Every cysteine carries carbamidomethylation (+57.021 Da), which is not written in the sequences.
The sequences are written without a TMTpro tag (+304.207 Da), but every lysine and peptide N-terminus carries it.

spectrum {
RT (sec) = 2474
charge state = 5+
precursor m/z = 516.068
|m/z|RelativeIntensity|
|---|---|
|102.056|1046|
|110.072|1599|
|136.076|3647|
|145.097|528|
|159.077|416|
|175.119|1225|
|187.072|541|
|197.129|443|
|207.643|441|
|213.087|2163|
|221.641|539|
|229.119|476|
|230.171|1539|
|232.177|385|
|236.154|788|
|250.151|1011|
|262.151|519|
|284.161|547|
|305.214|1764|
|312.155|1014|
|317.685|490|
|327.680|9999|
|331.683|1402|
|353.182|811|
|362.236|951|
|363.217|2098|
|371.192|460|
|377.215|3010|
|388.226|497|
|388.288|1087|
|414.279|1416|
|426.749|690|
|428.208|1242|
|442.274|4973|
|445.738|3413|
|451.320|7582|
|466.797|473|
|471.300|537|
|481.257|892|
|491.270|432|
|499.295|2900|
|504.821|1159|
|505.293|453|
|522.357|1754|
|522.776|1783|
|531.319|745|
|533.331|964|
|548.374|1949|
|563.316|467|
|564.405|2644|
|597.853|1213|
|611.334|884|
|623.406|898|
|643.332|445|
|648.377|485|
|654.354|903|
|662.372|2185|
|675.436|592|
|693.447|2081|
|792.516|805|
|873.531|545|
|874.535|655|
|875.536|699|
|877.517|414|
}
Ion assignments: 136.076 Imm-Y, 445.738 b5²⁺, 499.295 b2, 522.776 b7-H2O²⁺, 305.214 tag ion, 110.072 Imm-H, 331.683 b3²⁺, 175.119 y1, 102.056 Imm-E, 250.151 b2²⁺, 362.236 b1, 481.257 b6²⁺, 611.334 y7-CH4SO²⁺, 531.319 y6-CH4SO²⁺, 471.300 a2, 388.226 b4²⁺, 563.316 y6²⁺, 643.332 y7²⁺
Proposed sequence: GHYLN[Deamidated]ATAGTCEEM[Oxidation]IKR
Est. probability: 0.50
Could also be: GHYLN[Deamidated]ATAGTCEEM[Oxidation]LKR - 0.50
I/L variants: identical fragment masses.
Precursor neutral mass: 2575.304 Da

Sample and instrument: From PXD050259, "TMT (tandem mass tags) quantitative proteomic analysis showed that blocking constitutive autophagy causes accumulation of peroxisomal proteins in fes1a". Sample from Arabidopsis thaliana. The protease used was trypsin. MS2 spectra: HCD, acquired on Q Exactive HF.